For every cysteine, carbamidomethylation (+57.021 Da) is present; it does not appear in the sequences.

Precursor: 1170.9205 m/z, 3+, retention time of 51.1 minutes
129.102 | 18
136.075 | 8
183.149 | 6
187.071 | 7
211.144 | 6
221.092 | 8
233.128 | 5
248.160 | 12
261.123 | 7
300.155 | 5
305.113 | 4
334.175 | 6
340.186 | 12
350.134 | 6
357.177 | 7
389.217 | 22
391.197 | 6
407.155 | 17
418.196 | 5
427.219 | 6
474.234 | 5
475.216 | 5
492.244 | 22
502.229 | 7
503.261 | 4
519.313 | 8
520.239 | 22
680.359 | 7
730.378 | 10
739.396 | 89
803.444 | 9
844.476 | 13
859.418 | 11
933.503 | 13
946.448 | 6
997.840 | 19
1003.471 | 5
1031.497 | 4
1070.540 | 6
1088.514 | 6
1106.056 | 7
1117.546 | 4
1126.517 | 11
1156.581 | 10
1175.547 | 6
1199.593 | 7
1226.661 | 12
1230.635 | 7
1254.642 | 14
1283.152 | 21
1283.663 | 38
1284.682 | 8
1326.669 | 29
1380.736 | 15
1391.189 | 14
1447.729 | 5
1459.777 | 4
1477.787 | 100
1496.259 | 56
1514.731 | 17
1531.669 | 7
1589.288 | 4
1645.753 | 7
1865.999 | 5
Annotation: {"129.102": "y1-H2O", "136.075": "imm(Y)", "183.149": "int PL-CO", "187.071": "int GE", "211.144": "int PL", "221.092": "b2", "233.128": "int PY-CO", "248.160": "y2", "261.123": "int PY", "300.155": "int IGE", "334.175": "b3", "340.186": "int EPL", "357.177": "int GIGE", "389.217": "int PYK", "391.197": "b4", "427.219": "int PLES", "492.244": "a5", "502.229": "b5-H2O", "503.261": "int NPYK", "519.313": "y5", "520.239": "b5", "730.378": "b7", "739.396": "y15++", "803.444": "y16++", "844.476": "y8", "859.418": "b8", "933.503": "y18++", "946.448": "b9", "1003.471": "b10", "1070.540": "y20++", "1106.056": "y21++", "1156.581": "y22++", "1199.593": "b12", "1226.661": "y12", "1254.642": "y24++", "1283.152": "y25++", "1283.663": "y25++ 13C", "1326.669": "y26++", "1380.736": "y14", "1391.189": "y27++", "1447.729": "y28++", "1459.777": "y15-H2O", "1477.787": "y15", "1496.259": "y29++", "1589.288": "y31++", "1645.753": "b16", "1865.999": "y18"}
Putative peptide: YGIGEPLESGPVTACNPYKPPGPPSTPEVSAITK
Probability: 0.99
Modified residues: only the fixed ones; Chemical formula: C157H244N38O51S; Calculated mass: 3509.7388 Da; Mass error: +0.2 ppm; Bonds covered: 20 of 33; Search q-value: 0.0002; Protein: Titin (TTN, Q8WZ42); Protein positions: 25809-25842; Protein's organism: Homo sapiens; Neutral mass: 3509.740 Da; Stretches of unproven order: Y1-G2, P11-V12, C15-N16, P17-Y18, P21-G22, P23-T26, P27-V29, S30-I32, T33-K34

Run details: The material is from Homo sapiens. Recorded for this sample: material: right atrium biopsy; clinical group: mitral valve regurgitation; fraction: 8. Cleavage enzyme: trypsin. Peptides were fragmented with HCD and the spectra were recorded on Q Exactive.